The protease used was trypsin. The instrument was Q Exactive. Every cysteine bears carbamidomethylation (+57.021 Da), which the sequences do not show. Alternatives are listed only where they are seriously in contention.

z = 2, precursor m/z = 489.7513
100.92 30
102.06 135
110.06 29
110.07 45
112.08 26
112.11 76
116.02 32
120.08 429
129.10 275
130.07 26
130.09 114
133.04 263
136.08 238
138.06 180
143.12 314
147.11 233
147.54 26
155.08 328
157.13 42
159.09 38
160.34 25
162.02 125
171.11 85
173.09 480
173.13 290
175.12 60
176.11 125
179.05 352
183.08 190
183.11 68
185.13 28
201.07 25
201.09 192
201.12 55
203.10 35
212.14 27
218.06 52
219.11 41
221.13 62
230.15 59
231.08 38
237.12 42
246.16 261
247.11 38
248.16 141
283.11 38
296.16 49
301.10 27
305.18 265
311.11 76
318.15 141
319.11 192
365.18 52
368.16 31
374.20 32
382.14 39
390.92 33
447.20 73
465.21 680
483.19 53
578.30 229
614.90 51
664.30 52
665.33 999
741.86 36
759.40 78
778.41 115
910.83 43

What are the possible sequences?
{"EALSICGTK": "confident"}

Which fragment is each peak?
102.06 (a1), 129.10 (y1-H2O), 130.09 (y1-NH3), 133.04 (imm. C(cam)), 147.11 (y1), 157.13 (int. AL-CO), 173.09 (a2), 173.13 (int. LS-CO), 183.08 (b2-H2O), 183.11 (int. LS-H2O), 185.13 (int. AL), 201.09 (b2), 201.12 (int. LS), 218.06 (int. CG), 230.15 (y2-H2O), 248.16 (y2), 296.16 (b3-H2O), 301.10 (int. CGT-H2O), 305.18 (y3), 319.11 (int. CGT), 447.20 (y4-H2O), 465.21 (y4), 578.30 (y5), 665.33 (y6), 778.41 (y7)

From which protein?
Flavin reductase like domain-containing protein (TPE_2582, S6A969, Treponema pedis), residues 98 to 106.